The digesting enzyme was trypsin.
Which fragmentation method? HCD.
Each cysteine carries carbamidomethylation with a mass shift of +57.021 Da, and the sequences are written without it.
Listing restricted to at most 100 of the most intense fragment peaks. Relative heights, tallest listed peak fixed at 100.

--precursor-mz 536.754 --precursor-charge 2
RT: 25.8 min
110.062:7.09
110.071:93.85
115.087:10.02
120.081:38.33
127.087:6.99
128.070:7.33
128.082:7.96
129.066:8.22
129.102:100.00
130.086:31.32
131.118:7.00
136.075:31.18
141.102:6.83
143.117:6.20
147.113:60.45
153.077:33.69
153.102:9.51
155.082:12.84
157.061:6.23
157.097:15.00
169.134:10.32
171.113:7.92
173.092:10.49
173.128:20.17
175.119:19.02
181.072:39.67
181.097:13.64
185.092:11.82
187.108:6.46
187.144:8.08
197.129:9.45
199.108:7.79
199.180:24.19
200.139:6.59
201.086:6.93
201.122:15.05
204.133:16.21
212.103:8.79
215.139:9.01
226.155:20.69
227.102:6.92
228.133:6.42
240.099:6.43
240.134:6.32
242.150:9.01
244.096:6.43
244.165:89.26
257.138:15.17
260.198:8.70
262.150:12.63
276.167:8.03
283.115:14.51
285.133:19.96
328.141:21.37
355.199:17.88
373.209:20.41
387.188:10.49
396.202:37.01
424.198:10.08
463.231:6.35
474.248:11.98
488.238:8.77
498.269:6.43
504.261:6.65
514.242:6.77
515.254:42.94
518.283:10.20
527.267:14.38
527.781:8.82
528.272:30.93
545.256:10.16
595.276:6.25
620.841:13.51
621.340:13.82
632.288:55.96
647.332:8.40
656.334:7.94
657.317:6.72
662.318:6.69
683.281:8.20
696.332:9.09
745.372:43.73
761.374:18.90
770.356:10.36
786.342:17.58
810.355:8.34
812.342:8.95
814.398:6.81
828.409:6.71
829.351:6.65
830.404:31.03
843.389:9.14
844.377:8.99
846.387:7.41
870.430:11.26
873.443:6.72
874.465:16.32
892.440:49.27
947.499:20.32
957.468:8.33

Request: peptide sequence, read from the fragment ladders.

Precursor m/z 536.754 at 2+ works out to 1071.493 Da neutral mass.

The y ladder begins at 19.018 (water plus a proton) and is read from the C-terminus:
y1 147.113: +128.095 = K
y2 244.165: +97.052 = P
y3 373.209: +129.044 = E
y4 488.238: +115.029 = D
y5 545.256: +57.018 = G
y6 632.288: +87.032 = S
y7 745.372: +113.084 = L/I
y8 892.440: +147.068 = F
Last y -> MH+ (whole peptide): 180.06 = H with the terminal +43.01

b series, reading in from the N-terminus, initial value a proton (1.007):
b1 181.072: +180.065 = H with the terminal +43.01
b2 328.141: +147.069 = F
b ion 829.351: +501.210 = a gap, left open
Mass difference, last b ion to MH+ minus H2O: 225.14 = perhaps K + P (order unknown)

The peptide that matches is (carb)-HFISGDEPK, with a calculated mass of 1071.499 Da. Note that the steps do not separate L from I.

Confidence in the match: probable, 90%
Assigned peaks: y1 147.11; y2 244.17; y3 373.21; y4 488.24; y5 545.26; y6 632.29; y7 745.37; y8 892.44; b1 181.07; b2 328.14; b7 829.35; y1-H2O 129.10; y1-NH3 130.09; y2-H2O 226.16; y3-H2O 355.20; a1 153.08; immonium H 110.07; immonium F 120.08